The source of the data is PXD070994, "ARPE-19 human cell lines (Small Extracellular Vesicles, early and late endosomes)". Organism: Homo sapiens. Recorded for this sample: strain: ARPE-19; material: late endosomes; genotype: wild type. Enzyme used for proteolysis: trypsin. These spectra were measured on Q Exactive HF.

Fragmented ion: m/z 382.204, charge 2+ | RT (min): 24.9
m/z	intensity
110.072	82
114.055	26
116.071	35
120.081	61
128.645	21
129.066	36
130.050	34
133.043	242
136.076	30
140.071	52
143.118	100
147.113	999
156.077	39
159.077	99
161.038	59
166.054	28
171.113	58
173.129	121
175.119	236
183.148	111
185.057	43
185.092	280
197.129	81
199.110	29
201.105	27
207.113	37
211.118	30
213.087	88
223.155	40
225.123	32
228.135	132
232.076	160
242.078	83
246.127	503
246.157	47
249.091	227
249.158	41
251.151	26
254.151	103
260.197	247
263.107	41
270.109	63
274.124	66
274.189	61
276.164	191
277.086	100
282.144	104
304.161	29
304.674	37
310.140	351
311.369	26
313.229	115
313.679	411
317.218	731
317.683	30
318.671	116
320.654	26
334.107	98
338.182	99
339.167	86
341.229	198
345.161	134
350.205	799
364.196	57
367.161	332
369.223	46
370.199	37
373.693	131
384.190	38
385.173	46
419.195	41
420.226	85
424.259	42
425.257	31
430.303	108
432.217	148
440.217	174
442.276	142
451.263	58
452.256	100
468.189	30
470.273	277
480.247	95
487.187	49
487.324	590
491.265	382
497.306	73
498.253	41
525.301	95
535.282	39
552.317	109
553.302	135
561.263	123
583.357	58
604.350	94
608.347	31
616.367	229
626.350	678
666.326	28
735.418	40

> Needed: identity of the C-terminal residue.
That is lysine (K).

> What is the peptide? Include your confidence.
M[Oxidation]EGIGLK
Match confidence: secure
Competing matches: none found

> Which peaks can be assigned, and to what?
147.113: y1, 260.197: y2, 317.218: y3, 430.303: y4, 487.324: y5, 616.367: y6, 277.086: b2, 334.107: b3, 213.087: b2-64, 270.109: b3-64, 440.217: b5-64, 553.302: b6-64, 249.091: a2, 350.205: parent-64^2, 373.693: parent-17^2, 228.135: int(GIG)

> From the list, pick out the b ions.
b2 and b3.

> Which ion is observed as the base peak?
The peak at m/z 147.113 is y1: the last residue (K), charge 1+.

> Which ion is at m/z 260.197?
m/z 260.197 is due to y2, that is, the last 2 residues (LK), charge 1+.